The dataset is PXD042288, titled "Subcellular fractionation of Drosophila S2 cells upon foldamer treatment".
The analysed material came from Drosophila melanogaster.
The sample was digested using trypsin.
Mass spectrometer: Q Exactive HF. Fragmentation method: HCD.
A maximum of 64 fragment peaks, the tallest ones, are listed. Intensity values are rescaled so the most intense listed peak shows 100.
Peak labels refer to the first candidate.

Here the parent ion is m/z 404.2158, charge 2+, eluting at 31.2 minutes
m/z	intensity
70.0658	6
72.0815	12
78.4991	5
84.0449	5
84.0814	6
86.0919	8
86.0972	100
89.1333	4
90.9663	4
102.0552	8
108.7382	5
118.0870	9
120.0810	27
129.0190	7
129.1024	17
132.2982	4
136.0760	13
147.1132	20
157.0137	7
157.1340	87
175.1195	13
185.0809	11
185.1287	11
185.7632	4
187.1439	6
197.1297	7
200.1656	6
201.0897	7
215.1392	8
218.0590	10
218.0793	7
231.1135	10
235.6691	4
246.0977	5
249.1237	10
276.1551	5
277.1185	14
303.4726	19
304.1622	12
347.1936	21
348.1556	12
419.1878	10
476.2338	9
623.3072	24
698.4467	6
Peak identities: [(86.0972, "imm(L/I)"), (157.1340, "a2"), (120.0810, "imm(F)"), (623.3072, "y5"), (347.1936, "y3"), (147.1132, "y1"), (129.1024, "y1-18"), (277.1185, "int(FE)"), (348.1556, "int(FEA)"), (185.1287, "b2"), (249.1237, "int(FE-28)"), (476.2338, "y4"), (102.0552, "imm(E)"), (84.0814, "imm(K-17)"), (276.1551, "y2"), (84.0449, "imm(E-18)")]
Proposed sequence: AIFEAEK
Confidence: firm, 99%
Other candidates: nothing close
Formula: C37H58N8O12 | Monoisotopic mass: 806.4174 Da | Mass error: -0.5 ppm | Share of listed intensity explained: 62% | Cleavages seen: 5 of 6 | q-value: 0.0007 | Order taken from the database: A1-I2